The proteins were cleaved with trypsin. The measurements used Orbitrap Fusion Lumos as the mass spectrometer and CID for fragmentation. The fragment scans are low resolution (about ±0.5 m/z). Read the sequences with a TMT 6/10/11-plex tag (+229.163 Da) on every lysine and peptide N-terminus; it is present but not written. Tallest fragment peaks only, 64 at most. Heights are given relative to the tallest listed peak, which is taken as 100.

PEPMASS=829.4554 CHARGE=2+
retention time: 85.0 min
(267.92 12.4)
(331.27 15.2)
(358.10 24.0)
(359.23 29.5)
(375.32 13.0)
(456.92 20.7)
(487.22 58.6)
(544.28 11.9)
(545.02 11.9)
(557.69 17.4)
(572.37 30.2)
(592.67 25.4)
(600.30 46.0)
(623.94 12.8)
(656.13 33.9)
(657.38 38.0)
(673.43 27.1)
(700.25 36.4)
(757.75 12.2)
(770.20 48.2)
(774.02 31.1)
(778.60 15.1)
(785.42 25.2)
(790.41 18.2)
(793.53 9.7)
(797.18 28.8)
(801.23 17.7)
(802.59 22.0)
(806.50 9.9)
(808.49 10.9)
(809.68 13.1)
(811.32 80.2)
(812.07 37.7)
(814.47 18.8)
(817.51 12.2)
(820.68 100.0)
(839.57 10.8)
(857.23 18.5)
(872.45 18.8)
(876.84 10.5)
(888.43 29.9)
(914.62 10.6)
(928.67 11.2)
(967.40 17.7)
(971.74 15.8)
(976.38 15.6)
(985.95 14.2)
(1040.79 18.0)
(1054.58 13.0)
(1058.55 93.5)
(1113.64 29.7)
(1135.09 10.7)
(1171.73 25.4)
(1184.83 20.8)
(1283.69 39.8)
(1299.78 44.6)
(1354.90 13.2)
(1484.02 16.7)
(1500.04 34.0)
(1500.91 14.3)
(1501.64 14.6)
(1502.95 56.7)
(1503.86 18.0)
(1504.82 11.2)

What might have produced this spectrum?
EQLGLSQQAVAER (99%)

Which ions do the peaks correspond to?
331.27: a(1)+
358.10: y(3)-NH3+
359.23: b(1)+
375.32: y(3)+
487.22: b(2)+
572.37: a(3)+
600.30: b(3)+
657.38: b(4)+
673.43: y(6)+
820.68: p-H2O++
839.57: b(6)-H2O+
888.43: y(8)+
1058.55: y(10)+
1113.64: b(8)+
1171.73: y(11)+
1283.69: b(10)+
1299.78: y(12)+